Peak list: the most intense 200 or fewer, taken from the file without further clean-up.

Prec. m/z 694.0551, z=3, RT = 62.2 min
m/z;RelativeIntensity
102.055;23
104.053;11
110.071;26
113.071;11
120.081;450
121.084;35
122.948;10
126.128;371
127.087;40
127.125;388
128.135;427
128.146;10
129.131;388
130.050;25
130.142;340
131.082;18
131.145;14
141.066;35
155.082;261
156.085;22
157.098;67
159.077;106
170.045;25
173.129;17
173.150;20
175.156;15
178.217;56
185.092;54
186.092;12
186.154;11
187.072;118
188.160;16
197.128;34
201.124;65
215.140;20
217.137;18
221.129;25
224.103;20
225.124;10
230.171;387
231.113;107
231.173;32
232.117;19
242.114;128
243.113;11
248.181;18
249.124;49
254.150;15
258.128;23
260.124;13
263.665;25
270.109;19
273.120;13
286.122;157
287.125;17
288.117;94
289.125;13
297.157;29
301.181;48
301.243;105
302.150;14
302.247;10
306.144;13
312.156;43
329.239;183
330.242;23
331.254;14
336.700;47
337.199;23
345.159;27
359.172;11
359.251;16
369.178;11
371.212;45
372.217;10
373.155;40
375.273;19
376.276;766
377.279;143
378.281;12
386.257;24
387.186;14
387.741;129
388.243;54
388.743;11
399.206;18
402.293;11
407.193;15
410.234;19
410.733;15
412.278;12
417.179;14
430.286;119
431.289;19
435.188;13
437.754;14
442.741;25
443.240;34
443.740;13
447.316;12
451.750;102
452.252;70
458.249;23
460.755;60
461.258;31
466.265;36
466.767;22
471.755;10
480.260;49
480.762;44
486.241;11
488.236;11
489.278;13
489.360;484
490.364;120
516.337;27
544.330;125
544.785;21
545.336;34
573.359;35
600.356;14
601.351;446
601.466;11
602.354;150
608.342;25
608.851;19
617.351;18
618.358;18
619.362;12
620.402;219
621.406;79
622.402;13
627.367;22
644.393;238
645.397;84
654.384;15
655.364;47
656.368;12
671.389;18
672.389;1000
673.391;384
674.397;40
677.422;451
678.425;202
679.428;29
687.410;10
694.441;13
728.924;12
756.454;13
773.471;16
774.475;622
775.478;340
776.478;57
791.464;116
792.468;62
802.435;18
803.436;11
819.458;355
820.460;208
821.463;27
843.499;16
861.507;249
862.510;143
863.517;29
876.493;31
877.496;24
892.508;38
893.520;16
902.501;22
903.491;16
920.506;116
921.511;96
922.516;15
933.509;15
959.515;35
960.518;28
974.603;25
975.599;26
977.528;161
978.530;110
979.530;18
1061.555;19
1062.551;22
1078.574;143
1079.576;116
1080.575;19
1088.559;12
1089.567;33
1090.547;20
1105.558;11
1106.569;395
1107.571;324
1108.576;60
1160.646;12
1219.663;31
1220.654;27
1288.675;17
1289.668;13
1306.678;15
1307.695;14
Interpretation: [TMT6plex]-VTNGAFTGEISPGMIK[TMT6plex], probability 0.99
PTMs: a TMT 6/10/11-plex tag on the N-terminus and a TMT 6/10/11-plex tag on K16 | Elemental formula: C87[13C]8H156N20[15N]2O27S | Precursor mass error: -0.3 ppm | Intensity explained: 88% | Bonds covered: 15 of 15 | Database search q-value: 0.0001 | Observed mass: 2079.143 Da
Labelled peaks: 102.06 [E immonium] | 104.05 [M immonium] | 120.08 [F immonium] | 121.08 [F immonium M+1] | 126.13 [tag reporter] | 127.09 [internal-PG-28] | 127.13 [tag reporter] | 128.14 [tag reporter] | 129.13 [tag reporter] | 130.14 [tag reporter] | 131.08 [internal-TG-28] | 131.15 [tag reporter] | 141.07 [internal-TG-18] | 155.08 [internal-PG] | 156.09 [internal-PG M+1] | 157.10 [internal-SP-28] | 159.08 [internal-TG] | 173.13 [internal-IS-28] | 185.09 [internal-SP] | 187.07 [internal-GE] | 201.12 [internal-IS] | 221.13 [internal-FT-28] | 224.10 [internal-SPG-18] | 230.17 [intact tag] | 231.11 [internal-FT-18] | 231.17 [intact tag M+1] | 232.12 [internal-FT-18 M+1] | 242.11 [internal-SPG] | 249.12 [internal-FT] | 270.11 [internal-TGE-18] | 273.12 [internal-TNG] | 286.12 [internal-PGM] | 287.13 [internal-PGM M+1] | 288.12 [internal-TGE] | 301.24 [a1] | 302.25 [a1 M+1] | 306.14 [internal-FTG] | 329.24 [b1] | 330.24 [b1 M+1] | 359.25 [y1-17] | 373.16 [internal-SPGM] | 376.28 [y1] | 377.28 [y1 M+1] | 378.28 [y1 M+2] | 387.19 [internal-GEIS] | 387.74 [y5(2+)] | 388.24 [y5(2+) M+1] | 388.74 [y5(2+) M+2] | 399.21 [internal-PGMI] | 402.29 [a2] | 412.28 [b2-18] | 430.29 [b2] | 431.29 [b2 M+1] | 435.19 [internal-FTGE] | 489.36 [y2] | 490.36 [y2 M+1] | 516.34 [a3] | 544.33 [b3] | 545.34 [b3 M+1] | 573.36 [a4] | 601.35 [b4] | 602.35 [b4 M+1] | 620.40 [y3] | 621.41 [y3 M+1] | 644.39 [a5] | 645.40 [a5 M+1] | 654.38 [b5-18] | 655.36 [b5-17] | 656.37 [b5-17 M+1] | 672.39 [b5] | 673.39 [b5 M+1] | 674.40 [b5 M+2] | 677.42 [y4] | 678.43 [y4 M+1] | 679.43 [y4 M+2] | 774.48 [y5] | 775.48 [y5 M+1] | 776.48 [y5 M+2] | 791.46 [a6] | 792.47 [a6 M+1] | 802.44 [b6-17] | 803.44 [b6-17 M+1] | 819.46 [b6] | 820.46 [b6 M+1] | 821.46 [b6 M+2] | 843.50 [y6-18] | 861.51 [y6] | 862.51 [y6 M+1] | 863.52 [y6 M+2] | 892.51 [a7] | 902.50 [b7-18] | 920.51 [b7] | 921.51 [b7 M+1] | 922.52 [b7 M+2] | 959.52 [b8-18] | 960.52 [b8-18 M+1] | 977.53 [b8] | 978.53 [b8 M+1] | 979.53 [b8 M+2] | 1078.57 [a9] | 1079.58 [a9 M+1] | 1080.58 [a9 M+2] | 1088.56 [b9-18] | 1106.57 [b9] | 1107.57 [b9 M+1] | 1108.58 [b9 M+2] | 1160.65 [y9] | 1219.66 [b10] | 1288.68 [b11-18] | 1289.67 [b11-18 M+1] | 1306.68 [b11]

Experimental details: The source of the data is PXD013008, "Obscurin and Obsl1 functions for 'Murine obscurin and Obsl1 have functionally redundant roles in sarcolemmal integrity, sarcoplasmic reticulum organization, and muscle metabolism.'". Sample: Mus musculus. Sample details: run type: fraction series; material: tibialis anterior muscle. The proteins underwent trypsin digestion. Which instrument and fragmentation? LTQ Orbitrap Elite and HCD.